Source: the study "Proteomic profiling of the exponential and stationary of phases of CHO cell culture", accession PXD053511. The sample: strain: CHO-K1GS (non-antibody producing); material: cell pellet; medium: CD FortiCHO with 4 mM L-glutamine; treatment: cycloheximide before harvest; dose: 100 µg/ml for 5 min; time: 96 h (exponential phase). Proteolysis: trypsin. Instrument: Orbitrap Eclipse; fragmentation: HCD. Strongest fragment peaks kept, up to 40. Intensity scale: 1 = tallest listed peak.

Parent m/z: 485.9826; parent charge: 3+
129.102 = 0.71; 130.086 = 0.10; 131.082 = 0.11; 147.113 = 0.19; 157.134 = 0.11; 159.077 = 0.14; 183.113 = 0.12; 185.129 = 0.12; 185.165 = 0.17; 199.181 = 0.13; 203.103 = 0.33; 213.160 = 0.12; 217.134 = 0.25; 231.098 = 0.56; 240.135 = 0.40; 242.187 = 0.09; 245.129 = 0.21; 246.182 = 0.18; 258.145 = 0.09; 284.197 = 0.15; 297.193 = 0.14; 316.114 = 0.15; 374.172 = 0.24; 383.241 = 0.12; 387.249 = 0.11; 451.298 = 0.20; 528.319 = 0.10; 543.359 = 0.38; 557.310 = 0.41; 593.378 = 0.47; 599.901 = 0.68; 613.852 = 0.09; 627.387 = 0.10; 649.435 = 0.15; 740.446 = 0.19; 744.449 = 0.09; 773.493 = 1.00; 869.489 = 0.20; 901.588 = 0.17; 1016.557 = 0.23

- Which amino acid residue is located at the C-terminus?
  The residue is lysine (K).

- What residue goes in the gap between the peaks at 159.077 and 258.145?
  The residue matching the gap of 99.068 is valine (V), residue mass 99.068.

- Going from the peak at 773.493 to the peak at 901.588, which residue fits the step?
  Delta = 128.095; match: lysine (K) (residue mass 128.095).

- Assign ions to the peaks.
  147.113	y1+ +K
246.182	y2+ +V
773.493	y7+
387.249	y7++
901.588	y8+ +K
451.298	y8++
543.359	y10++ +AI
599.901	y11++ +L
649.435	y12++ +V
159.077	b2+ +GT
258.145	b3+ +V
129.102	y1-H2O+
130.086	y1-NH3+
240.135	b3-H2O+
131.082	a2+
157.134	int LA-CO
185.129	int LA
185.165	int VL-CO
213.160	int VL
217.134	int PF-CO
242.187	int IK
245.129	int PF
284.197	int VLA
528.319	int PFGIL
627.387	int PFGILV

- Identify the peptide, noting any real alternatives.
  GTVLAIKPFGILVK
Chance of being right: 99%

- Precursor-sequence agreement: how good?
  Theoretical m/z = 485.9814, thus error = +2.4 ppm.

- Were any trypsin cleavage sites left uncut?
  No, none.

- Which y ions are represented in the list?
  y1, y2, y7, y8, y10, y11 and y12.

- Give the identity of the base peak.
  Peak m/z 773.493 -> y7+: the last 7 residues (PFGILVK), charge 1+.